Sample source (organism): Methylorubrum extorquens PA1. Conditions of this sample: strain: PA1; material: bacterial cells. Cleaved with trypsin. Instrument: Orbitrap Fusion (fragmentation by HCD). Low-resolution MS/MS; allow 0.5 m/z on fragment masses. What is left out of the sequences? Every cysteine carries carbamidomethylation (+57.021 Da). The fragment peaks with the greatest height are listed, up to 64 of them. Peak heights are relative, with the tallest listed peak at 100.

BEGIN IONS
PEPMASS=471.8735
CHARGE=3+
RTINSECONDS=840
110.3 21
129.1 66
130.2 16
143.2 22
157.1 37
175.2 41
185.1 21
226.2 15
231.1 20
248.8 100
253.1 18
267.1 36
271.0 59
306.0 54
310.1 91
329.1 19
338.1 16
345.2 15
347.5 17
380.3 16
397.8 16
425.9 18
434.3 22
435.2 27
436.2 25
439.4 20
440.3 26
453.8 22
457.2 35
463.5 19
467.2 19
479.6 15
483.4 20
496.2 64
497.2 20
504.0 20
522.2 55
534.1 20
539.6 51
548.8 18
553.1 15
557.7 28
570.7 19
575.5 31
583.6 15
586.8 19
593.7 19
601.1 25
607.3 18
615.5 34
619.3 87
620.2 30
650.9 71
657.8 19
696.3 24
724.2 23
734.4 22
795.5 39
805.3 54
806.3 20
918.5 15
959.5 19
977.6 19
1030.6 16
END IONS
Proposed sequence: VAEHEGGDPSEMR, probability 99%
Theoretical neutral mass: 1412.5990 Da
Mass error: -0.3 ppm
Explained intensity: 28%
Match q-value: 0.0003
Residues the ladder does not order: A2-E3, E5-G7
Explained peaks: 310.1 is y5++ | 619.3 is y5 | 522.2 is y4 | 306.0 is y2 | 175.2 is y1 | 795.5 is b8 | 157.1 is y1-H2O | 557.7 is y10++ | 435.2 is y3 | 734.4 is y6 | 143.2 is a2 | 657.8 is y12++ | 977.6 is y9